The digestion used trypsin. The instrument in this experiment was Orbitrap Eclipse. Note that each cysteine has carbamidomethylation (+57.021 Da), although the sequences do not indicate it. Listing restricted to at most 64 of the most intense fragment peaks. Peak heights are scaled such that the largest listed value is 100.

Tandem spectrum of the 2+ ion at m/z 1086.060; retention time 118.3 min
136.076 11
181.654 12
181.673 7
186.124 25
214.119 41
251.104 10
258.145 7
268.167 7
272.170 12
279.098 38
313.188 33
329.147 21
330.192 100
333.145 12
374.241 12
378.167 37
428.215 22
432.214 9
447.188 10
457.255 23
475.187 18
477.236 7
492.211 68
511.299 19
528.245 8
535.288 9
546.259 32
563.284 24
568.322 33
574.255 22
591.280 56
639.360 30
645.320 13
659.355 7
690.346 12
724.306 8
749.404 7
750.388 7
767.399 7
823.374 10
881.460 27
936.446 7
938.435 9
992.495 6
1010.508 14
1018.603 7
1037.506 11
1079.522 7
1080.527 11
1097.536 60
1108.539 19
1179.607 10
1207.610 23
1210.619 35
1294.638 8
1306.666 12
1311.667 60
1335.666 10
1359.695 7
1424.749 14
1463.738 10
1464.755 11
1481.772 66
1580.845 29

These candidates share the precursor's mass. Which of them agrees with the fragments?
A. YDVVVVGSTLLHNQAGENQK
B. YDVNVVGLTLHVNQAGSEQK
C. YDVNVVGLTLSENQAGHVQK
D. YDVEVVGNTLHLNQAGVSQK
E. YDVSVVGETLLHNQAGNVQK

C, sequence YDVNVVGLTLSENQAGHVQK. Tally of matched b and y ions: 3 for A, 11 for B, 17 for C, 2 for D and 3 for E.

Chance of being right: 0.99
Identified fragments: 136.076 [Y immonium], 186.124 [VN-CO internal], 214.119 [VN internal], 251.104 [a2], 258.145 [y2-NH3], 279.098 [b2], 313.188 [VNV internal], 329.147 [DVN internal], 374.241 [y3], 378.167 [b3], 428.215 [DVNV internal], 475.187 [b4-NH3], 492.211 [b4], 511.299 [y4], 563.284 [a5], 568.322 [y5], 574.255 [b5-NH3], 591.280 [b5], 639.360 [y6], 690.346 [b6], 750.388 [y7-NH3], 881.460 [y8], 992.495 [y9-H2O], 1010.508 [y9], 1079.522 [y10-H2O], 1097.536 [y10], 1210.619 [y11], 1294.638 [y12-NH3], 1311.667 [y12], 1424.749 [y13], 1464.755 [y14-NH3], 1481.772 [y14], 1580.845 [y15]